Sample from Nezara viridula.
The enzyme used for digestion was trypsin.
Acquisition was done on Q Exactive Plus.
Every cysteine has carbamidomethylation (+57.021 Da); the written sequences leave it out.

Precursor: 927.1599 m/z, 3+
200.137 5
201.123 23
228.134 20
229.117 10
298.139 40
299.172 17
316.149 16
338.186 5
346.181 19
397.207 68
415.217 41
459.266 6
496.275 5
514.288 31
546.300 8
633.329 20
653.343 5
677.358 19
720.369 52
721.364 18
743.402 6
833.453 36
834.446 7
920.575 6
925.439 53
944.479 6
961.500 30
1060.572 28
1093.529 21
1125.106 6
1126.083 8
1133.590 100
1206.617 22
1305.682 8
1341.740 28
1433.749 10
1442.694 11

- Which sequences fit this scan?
  DISVVPPTQLLCDPAIVQLSSSIGNR - high, 99%

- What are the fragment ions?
  200.137 is int VQ-CO | 201.123 is a2 | 228.134 is int VQ | 229.117 is b2 | 298.139 is b3-H2O | 316.149 is b3 | 346.181 is y3 | 397.207 is b4-H2O | 415.217 is b4 | 459.266 is y4 | 496.275 is b5-H2O | 514.288 is b5 | 546.300 is y5 | 633.329 is y6 | 720.369 is y7 | 833.453 is y8 | 944.479 is y9-NH3 | 961.500 is y9 | 1060.572 is y10 | 1133.590 is y21²⁺ | 1305.682 is b12-H2O | 1341.740 is y13

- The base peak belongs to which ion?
  Identity of m/z 1133.590: y21²⁺ - the last 21 residues (PPTQLLCDPAIVQLSSSIGNR), charge 2+.